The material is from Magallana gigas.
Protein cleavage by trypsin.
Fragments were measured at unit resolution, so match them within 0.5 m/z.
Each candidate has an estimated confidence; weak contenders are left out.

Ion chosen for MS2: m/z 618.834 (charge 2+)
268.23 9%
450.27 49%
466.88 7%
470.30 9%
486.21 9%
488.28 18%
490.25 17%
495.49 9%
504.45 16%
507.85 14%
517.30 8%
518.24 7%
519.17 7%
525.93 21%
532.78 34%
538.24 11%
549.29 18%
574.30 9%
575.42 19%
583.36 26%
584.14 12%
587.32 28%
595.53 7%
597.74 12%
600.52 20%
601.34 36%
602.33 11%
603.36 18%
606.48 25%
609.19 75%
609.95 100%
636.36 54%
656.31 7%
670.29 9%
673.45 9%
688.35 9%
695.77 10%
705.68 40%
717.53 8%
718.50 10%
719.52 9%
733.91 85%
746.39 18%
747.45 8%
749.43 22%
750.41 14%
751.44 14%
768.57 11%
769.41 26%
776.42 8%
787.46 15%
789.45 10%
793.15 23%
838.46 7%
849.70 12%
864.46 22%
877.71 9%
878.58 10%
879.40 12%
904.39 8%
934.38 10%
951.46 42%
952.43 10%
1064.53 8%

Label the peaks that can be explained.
{"y3 +FQR": 450.27, "y4 +V": 549.29, "y5 +S": 636.36, "y6 +L": 749.43, "y7 +D": 864.46, "y8 +S": 951.46, "y9 +I": 1064.53, "y9²⁺": 532.78, "b5": 488.28, "b6 +L": 601.34, "b7 +S": 688.35, "b8 +V": 787.46, "b3-H2O": 268.23, "b5-H2O": 470.30, "b7-H2O": 670.29, "b8-H2O": 769.41, "b6-H2O or y10²⁺": 583.36, "b9 or y8-NH3": 934.38, "precursor-H2O²⁺": 609.95, "b6+i": 602.33, "y6+i": 750.41, "y8+i": 952.43}

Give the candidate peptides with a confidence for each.
ATISDLSVFQR
Match probability: 99%

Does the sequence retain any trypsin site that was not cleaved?
No missed sites.

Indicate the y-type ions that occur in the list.
y3, y4, y5, y6, y7, y8 and y9.

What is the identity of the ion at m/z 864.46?
m/z 864.46 = y7; the last 7 residues (DLSVFQR), charge 1+.